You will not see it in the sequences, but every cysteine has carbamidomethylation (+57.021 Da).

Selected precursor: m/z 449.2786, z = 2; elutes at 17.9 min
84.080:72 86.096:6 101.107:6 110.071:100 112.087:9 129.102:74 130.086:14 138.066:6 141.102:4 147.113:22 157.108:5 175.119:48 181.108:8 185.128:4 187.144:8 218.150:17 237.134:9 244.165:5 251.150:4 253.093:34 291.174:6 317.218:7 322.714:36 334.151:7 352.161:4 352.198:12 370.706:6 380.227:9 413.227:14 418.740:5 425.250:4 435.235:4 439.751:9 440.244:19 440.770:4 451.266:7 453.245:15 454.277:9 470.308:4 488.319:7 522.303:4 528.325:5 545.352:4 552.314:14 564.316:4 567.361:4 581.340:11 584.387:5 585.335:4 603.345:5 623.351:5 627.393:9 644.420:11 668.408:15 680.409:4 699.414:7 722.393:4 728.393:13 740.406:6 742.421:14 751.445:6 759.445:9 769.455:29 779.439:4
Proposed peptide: KTTLHVAK
Confidence: 99%
Molecular formula: C40H72N12O11
Calculated mass: 896.5444 Da
Precursor error: -1.9 ppm
Explained intensity: 53%
Observed mass: 896.543 Da
Order not fixed by the main ion series: none
Identified fragments: imm. K-NH3 84.080 | imm. L/I 86.096 | a1 101.107 | imm. H 110.071 | y1-H2O 129.102 | y1-NH3 130.086 | y1 147.113 | y2 218.150 | b5++ 291.174 | y3 317.218 | int(TLH) 352.198 | prec-NH3++ 440.770 | int(TLHV) 451.266 | int(TTLH) 453.245 | y4 454.277 | b5-NH3 564.316 | y5 567.361 | b5 581.340 | y6 668.408 | b6 680.409 | b7 751.445 | y7 769.455
Looks chimeric with: HDVTIRR, 2+, precursor 448.76. Ions: y1 175.119 | b2 253.093 | b3 352.161 | y4 545.352 | y5 644.420 | b6 722.393 | y6 759.445

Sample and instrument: This one is from Prevotella intermedia ATCC 25611 = DSM 20706. Sample conditions: strain: ATCC 25611; medium: brain-heart infusion and tryptic soy broth with hemin, vitamin K and cysteine; time: 24 h growth. Cleaved with trypsin. Analysis was carried out on Orbitrap Fusion Lumos.